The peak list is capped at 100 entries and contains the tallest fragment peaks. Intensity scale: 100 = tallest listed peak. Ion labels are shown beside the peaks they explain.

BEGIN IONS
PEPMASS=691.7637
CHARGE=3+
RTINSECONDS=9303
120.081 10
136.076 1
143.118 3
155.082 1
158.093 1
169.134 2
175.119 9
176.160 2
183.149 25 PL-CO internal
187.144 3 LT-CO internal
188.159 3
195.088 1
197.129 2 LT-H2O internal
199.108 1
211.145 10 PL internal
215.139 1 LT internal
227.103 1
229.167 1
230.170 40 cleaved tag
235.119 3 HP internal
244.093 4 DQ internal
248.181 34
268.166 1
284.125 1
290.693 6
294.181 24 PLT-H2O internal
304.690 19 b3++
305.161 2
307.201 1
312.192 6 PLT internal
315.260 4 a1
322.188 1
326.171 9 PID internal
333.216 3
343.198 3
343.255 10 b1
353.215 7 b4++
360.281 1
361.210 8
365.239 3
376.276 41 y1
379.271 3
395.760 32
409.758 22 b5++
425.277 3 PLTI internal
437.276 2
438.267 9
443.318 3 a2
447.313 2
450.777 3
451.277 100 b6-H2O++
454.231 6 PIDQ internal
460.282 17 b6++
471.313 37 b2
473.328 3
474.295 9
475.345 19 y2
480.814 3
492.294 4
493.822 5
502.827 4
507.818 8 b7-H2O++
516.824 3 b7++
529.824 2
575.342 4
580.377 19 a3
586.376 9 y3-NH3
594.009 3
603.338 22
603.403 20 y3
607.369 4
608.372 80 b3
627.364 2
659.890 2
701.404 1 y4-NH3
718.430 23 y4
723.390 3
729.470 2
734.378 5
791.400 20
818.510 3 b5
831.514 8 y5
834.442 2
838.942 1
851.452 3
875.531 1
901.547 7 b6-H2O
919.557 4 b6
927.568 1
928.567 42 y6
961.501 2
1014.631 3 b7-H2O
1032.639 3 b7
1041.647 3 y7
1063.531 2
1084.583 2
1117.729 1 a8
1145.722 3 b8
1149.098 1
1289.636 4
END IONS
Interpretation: [TMT6plex]-LQHPLTILPIDQVK[TMT6plex], very high, 99%
Theoretical neutral mass: 2072.2763 Da; Precursor mass error: -3.4 ppm; Matched intensity: 71%; Source protein: Protein sprouty homolog 4 (SPRY4, Q9C004); Protein's organism: Homo sapiens

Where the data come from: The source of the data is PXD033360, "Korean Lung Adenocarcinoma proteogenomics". The sample comes from Homo sapiens. Sample conditions: material: lung tissue; clinical group: never-smoker lung adenocarcinoma without EGFR or ALK alteration; extract: tryptic peptides, high-pH reversed-phase fraction, global proteome; fraction: 21. Proteolysis was carried out with trypsin. MS instrument: Q Exactive | fragmentation: HCD.